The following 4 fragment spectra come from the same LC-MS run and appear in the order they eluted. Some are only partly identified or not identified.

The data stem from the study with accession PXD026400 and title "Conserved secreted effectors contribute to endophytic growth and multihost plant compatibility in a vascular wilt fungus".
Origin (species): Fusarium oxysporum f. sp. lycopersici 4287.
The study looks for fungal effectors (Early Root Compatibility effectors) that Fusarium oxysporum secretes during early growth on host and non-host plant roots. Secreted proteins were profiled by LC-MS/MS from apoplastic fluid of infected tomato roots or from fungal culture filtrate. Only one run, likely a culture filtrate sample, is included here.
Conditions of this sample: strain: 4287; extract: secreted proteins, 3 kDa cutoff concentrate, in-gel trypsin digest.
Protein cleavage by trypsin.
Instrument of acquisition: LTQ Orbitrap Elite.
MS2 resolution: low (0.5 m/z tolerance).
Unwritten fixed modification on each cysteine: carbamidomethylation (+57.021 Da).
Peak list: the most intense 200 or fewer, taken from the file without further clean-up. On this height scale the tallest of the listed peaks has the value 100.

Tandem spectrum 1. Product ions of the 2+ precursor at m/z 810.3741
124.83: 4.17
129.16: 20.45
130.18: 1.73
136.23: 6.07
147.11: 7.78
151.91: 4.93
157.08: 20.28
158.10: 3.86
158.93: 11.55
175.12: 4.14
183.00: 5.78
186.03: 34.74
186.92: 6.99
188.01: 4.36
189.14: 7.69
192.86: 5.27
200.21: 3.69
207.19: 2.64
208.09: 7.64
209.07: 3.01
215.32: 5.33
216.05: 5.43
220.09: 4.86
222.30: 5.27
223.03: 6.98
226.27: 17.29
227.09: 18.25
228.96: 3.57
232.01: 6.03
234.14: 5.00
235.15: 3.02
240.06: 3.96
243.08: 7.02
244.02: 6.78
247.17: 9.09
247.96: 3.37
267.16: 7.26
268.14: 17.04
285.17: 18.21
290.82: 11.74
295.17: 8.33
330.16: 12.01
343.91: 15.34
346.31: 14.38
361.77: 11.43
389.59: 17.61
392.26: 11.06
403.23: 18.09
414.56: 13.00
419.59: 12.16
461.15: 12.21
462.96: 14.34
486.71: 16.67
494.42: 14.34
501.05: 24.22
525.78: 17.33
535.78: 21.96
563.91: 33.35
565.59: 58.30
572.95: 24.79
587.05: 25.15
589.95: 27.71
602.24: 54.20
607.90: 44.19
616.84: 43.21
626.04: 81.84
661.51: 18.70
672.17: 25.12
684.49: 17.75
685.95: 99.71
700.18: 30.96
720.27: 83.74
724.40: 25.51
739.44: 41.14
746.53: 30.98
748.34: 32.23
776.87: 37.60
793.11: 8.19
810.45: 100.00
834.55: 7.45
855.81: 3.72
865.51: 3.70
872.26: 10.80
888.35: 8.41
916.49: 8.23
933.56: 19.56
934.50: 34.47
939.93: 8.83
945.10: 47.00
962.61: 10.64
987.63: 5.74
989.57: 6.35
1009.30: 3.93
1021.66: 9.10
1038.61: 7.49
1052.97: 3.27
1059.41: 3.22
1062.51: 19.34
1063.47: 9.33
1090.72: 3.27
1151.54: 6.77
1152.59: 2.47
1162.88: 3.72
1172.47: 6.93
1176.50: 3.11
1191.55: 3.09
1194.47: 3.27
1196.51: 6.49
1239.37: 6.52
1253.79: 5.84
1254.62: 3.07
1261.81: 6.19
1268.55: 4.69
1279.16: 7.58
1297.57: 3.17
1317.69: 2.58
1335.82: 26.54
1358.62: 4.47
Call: NAVGSEQWTVSDNGR (95%)
Modifications: none
Calculated mass: 1618.7336 Da
Species: Fusarium oxysporum
Order taken from the database: N1-A2, G4-S5, T9-S11
Fragment assignments: 157.08 = y1-H2O+; 158.93 = Imm-W; 175.12 = y1+; 186.03 = b2+; 232.01 = y2+; 267.16 = b3-H2O+; 268.14 = b3-NH3+; 285.17 = b3+; 346.31 = y3+; 461.15 = y4+; 748.34 = y7+; 872.26 = b8+; 916.49 = y8-H2O+; 934.50 = y8+; 1062.51 = y9+; 1063.47 = y9+ M+1; 1191.55 = y10+; 1317.69 = y12-H2O+; 1335.82 = y12+

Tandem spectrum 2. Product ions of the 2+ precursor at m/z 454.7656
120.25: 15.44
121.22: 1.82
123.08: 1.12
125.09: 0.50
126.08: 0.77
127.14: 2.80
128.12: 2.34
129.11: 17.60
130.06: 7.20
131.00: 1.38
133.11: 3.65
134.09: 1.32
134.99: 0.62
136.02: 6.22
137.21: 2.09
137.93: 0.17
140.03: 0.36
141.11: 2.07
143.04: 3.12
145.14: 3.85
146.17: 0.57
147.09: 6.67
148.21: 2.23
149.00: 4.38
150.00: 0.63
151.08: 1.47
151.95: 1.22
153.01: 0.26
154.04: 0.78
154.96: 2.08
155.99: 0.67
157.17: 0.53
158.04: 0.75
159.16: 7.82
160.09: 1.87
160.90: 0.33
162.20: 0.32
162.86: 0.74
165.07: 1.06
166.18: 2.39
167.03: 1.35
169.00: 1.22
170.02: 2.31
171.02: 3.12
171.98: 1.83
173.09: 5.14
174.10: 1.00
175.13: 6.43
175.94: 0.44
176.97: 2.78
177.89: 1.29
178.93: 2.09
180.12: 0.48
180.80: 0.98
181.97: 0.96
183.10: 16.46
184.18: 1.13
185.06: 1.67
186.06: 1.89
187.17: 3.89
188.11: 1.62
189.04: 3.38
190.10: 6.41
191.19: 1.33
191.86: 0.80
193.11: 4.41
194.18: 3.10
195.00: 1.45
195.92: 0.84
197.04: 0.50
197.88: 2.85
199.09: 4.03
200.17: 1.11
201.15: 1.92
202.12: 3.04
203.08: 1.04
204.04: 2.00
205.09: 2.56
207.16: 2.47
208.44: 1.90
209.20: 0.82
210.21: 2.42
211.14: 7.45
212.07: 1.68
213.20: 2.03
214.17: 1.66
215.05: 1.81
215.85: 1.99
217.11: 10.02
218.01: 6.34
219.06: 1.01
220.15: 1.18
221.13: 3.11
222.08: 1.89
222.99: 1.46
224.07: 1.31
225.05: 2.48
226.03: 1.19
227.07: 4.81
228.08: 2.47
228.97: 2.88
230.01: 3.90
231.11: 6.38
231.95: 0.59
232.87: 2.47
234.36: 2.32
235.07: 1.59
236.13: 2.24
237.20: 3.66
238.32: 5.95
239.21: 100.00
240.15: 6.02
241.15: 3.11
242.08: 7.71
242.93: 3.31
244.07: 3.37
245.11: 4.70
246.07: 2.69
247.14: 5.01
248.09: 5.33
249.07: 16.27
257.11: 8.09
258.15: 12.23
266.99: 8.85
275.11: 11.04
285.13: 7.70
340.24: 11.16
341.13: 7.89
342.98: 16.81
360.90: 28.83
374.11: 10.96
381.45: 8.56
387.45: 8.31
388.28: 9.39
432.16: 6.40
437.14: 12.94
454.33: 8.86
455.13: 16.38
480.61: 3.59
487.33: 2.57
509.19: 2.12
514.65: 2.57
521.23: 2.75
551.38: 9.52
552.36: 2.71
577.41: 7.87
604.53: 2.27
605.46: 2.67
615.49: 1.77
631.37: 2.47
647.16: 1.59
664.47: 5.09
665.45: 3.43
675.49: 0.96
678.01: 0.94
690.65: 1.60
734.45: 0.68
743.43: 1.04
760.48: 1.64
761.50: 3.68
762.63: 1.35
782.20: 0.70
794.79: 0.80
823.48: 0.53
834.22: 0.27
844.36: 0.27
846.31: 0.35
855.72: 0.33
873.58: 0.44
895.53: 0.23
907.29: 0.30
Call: FPLYLQK (95%)
Modifications: none
Calculated mass: 907.5167 Da
Species: Fusarium oxysporum
Order taken from the database: none
Fragment assignments: 129.11 = y1-H2O+; 136.02 = Imm-Y; 147.09 = y1+; 217.11 = a2+; 227.07 = b2-H2O+; 245.11 = b2+; 257.11 = y2-H2O+; 258.15 = y2-NH3+; 275.11 = y2+; 340.24 = b3-H2O+; 381.45 = y6++; 388.28 = y3+; 521.23 = b4+; 551.38 = y4+; 552.36 = y4+ M+1; 664.47 = y5+; 761.50 = y6+; 762.63 = y6+ M+1

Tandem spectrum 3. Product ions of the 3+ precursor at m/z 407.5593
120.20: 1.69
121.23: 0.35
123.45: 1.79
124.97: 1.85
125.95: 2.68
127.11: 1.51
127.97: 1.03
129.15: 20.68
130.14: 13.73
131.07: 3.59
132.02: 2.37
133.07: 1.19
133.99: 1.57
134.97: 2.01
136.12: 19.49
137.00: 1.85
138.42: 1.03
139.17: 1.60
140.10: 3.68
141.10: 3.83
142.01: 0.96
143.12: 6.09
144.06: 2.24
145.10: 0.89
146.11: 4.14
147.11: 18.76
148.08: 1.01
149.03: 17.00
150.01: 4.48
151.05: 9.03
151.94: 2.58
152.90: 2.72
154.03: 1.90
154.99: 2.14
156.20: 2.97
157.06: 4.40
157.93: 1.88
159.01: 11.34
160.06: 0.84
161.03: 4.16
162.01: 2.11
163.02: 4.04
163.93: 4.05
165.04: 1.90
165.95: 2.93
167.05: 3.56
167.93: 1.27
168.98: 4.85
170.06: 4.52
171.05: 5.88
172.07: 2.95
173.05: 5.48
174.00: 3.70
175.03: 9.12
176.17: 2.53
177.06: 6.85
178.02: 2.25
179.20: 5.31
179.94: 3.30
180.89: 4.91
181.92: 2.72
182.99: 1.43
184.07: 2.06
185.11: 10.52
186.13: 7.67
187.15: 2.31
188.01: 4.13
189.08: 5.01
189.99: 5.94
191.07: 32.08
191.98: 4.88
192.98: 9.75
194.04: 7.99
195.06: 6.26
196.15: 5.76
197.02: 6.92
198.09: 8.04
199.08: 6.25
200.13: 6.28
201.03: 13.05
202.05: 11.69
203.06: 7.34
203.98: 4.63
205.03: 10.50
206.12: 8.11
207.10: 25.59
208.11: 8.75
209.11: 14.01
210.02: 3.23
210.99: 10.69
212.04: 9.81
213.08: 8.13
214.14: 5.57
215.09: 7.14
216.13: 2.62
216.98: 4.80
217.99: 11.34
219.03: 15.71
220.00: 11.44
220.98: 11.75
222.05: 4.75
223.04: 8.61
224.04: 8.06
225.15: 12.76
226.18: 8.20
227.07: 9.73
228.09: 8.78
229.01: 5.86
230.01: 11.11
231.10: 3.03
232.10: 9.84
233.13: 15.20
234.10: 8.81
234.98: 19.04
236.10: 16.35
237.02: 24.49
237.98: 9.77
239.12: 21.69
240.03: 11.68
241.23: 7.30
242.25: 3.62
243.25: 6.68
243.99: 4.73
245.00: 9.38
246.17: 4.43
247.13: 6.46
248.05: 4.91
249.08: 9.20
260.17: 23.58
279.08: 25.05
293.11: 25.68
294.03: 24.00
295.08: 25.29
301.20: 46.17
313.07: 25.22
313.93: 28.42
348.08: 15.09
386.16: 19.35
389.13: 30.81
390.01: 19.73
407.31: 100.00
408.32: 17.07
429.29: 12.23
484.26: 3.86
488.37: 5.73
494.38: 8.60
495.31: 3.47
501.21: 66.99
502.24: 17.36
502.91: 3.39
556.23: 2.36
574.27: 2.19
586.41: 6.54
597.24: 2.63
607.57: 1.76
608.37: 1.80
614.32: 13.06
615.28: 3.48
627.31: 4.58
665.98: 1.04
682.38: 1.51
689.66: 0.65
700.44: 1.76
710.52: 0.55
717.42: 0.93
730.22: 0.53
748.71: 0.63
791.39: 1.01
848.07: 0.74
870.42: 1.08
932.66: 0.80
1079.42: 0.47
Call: DRNDLIAYLK (60%)
Fragment assignments: 129.15 = y1-H2O+; 136.12 = Imm-Y; 147.11 = y1+; 260.17 = y2+; 386.16 = b3+; 494.38 = y4+; 495.31 = y4+ M+1; 501.21 = b4+; 502.24 = b4+ M+1; 614.32 = b5+; 615.28 = b5+ M+1

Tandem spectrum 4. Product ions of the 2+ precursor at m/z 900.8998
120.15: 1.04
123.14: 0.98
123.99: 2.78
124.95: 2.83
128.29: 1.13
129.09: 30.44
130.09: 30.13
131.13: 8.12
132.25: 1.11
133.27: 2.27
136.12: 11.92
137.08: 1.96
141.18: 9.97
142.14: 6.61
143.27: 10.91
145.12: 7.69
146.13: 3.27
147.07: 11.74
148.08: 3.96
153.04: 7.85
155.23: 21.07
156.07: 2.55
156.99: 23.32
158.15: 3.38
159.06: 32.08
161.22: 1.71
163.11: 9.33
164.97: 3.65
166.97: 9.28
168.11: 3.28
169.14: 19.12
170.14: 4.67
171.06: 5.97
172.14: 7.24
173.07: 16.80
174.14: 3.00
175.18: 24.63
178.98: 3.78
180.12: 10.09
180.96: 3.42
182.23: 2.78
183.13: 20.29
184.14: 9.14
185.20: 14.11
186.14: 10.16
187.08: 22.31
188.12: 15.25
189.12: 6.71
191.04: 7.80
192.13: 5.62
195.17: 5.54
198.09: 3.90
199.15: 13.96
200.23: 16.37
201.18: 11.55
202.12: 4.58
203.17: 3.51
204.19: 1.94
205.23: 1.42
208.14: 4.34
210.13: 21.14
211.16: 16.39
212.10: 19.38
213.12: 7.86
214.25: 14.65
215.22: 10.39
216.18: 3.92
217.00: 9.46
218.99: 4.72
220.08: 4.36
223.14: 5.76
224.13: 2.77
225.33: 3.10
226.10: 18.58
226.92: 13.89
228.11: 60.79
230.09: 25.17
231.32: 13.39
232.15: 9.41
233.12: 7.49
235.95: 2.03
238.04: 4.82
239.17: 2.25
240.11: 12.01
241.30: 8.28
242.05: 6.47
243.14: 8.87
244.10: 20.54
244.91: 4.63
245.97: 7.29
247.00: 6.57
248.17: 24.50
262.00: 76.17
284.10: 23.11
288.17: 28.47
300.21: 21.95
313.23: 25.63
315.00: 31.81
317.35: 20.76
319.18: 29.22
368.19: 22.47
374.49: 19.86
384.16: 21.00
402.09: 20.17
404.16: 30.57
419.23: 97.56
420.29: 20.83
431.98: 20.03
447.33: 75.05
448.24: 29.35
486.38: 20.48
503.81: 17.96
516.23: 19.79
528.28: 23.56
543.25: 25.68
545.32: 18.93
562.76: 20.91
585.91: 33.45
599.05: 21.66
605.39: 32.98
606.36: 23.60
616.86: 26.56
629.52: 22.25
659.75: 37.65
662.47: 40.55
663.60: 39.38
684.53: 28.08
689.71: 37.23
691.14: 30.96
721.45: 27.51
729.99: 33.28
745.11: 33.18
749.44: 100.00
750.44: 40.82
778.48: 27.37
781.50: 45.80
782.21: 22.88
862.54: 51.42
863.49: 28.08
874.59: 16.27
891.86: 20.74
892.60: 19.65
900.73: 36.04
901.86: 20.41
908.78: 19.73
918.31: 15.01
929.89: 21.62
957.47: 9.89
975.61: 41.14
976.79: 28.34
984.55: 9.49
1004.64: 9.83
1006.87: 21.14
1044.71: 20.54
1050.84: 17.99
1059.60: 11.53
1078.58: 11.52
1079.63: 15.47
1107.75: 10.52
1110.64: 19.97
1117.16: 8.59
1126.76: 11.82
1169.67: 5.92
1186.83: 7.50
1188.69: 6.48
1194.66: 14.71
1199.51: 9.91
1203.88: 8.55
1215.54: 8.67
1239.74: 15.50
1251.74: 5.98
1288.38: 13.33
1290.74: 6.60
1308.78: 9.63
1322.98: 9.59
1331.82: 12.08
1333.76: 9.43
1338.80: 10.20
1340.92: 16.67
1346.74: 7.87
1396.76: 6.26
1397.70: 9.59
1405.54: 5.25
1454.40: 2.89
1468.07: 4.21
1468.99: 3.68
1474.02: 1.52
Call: AIDFDDVYQDGNAETK (65%)
Fragment assignments: 120.15 = Imm-F; 129.09 = y1-H2O+; 136.12 = Imm-Y; 147.07 = y1+; 185.20 = b2+; 248.17 = y2+; 300.21 = b3+; 431.98 = y8++; 447.33 = b4+; 545.32 = y5-NH3+ or b5-NH3+; 862.54 = y8+; 863.49 = y8+ M+1; 891.86 = precursor-H2O++; 1239.74 = y11+ or b11+; 1396.76 = a13+